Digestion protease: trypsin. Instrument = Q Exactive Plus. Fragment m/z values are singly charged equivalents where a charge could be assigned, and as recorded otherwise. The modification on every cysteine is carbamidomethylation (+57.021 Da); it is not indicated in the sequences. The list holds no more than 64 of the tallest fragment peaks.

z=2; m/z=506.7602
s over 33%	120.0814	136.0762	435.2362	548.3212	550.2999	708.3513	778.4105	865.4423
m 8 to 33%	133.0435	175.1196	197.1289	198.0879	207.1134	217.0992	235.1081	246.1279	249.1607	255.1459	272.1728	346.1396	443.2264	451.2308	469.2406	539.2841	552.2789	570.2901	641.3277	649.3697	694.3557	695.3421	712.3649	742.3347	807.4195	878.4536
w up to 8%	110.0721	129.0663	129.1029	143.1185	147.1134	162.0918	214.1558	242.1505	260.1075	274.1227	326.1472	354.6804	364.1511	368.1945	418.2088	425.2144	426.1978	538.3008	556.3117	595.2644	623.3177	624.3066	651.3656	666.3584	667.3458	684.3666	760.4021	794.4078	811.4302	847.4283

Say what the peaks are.
175.1196 y1, 451.2308 y3, 550.2999 y4, 649.3697 y5, 778.4105 y6, 865.4423 y7, 235.1081 b2, 364.1511 b3, 760.4021 y6-H2O, 847.4283 y7-H2O, 217.0992 b2-H2O, 346.1396 b3-H2O, 207.1134 a2, 120.0814 imm F

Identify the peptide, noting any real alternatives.
FSEVVFER
Estimated confidence: secure, 99%

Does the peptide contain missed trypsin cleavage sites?
Zero.